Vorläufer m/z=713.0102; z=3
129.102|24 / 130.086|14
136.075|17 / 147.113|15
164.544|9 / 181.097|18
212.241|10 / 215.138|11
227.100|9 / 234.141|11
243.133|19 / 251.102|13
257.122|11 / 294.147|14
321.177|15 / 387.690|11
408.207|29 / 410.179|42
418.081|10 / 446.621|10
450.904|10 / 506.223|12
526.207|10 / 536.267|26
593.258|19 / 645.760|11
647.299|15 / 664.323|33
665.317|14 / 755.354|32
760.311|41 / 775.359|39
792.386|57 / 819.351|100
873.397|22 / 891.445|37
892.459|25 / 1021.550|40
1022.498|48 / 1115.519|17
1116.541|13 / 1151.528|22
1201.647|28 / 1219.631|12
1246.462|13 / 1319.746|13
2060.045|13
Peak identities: {"129.102": "y1-18", "130.086": "y1-17", "147.113": "y1", "215.138": "int. IE-28", "234.141": "y2", "243.133": "int. IE", "257.122": "int. QQ", "321.177": "y3", "387.690": "y7-18^2", "408.207": "y4", "536.267": "y5", "647.299": "y6-17", "664.323": "y6", "760.311": "b7", "775.359": "y7-17", "792.386": "y7", "873.397": "b8", "891.445": "y8", "1022.498": "y9", "1115.519": "b10", "1151.528": "y10"}
Peptide call: TTEANQDIIEMVQQQSSSK (prob. 99%)
PTMs: none | Chemical formula: C86H145N25O36S | Mass error: +3.9 ppm | Intensity explained: 50% | Backbone bonds with an ion: 12 of 18 | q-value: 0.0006 | Organism: Caenorhabditis elegans | Order taken from the database: T1-D7

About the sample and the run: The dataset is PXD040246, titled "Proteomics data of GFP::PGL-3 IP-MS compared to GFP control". Organism: Caenorhabditis elegans. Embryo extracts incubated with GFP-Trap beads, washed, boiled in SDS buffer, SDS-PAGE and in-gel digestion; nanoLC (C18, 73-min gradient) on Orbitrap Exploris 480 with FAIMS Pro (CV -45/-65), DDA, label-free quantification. Peptides were generated by digestion with trypsin. Instrument used: Orbitrap Exploris 480. Fragmentation used: HCD.